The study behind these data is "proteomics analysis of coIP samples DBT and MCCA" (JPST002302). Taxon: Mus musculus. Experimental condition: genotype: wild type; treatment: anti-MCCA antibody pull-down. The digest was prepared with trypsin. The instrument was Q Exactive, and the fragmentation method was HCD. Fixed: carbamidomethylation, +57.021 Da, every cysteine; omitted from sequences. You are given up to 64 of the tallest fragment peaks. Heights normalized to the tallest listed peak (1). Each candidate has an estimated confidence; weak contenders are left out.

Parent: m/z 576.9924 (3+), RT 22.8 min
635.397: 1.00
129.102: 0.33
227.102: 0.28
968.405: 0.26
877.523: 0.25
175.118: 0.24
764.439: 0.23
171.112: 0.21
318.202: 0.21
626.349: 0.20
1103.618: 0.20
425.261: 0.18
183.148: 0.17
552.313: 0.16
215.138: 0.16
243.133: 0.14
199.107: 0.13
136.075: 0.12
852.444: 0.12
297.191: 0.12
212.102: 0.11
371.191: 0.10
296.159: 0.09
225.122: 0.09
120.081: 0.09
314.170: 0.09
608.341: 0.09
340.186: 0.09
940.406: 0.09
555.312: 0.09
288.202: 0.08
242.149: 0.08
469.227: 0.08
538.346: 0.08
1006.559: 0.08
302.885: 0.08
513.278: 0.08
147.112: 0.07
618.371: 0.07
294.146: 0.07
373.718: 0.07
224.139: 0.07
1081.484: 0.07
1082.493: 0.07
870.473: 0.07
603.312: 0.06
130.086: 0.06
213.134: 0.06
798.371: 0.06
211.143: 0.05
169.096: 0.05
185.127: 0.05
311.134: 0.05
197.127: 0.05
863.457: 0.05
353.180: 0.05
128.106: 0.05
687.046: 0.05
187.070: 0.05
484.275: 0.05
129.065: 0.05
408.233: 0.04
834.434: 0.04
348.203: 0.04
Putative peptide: [Acetyl]-AKEIAAPELEPLHLR
Probability: 90%
Modified residues: acetylation on the N-terminus
Formula: C78H129N21O23
Theoretical neutral mass: 1727.9570 Da
Fragment assignments: 169.096 -> internal AP; 175.118 -> y1; 183.148 -> internal PL-28; 185.127 -> internal IA; 199.107 -> internal PE-28; 211.143 -> internal PL; 213.134 -> y3^2+; 215.138 -> internal EI-28; 224.139 -> b2-18; 225.122 -> b2-17; 227.102 -> internal PE; 242.149 -> b2; 243.133 -> internal EI; 288.202 -> y2; 296.159 -> internal EIA-18; 314.170 -> internal EIA; 318.202 -> y5^2+; 340.186 -> internal PEL; 348.203 -> internal PLH; 353.180 -> b3-18; 371.191 -> b3; 373.718 -> y6-18^2+; 408.233 -> y3-17; 425.261 -> y3; 469.227 -> internal PELE; 484.275 -> b4; 538.346 -> y4; 552.313 -> y9^2+; 555.312 -> b5; 608.341 -> b6-18; 618.371 -> y5-17; 626.349 -> b6; 635.397 -> y5; 764.439 -> y6; 834.434 -> b8-18; 852.444 -> b8; 877.523 -> y7; 1006.559 -> y8; 1103.618 -> y9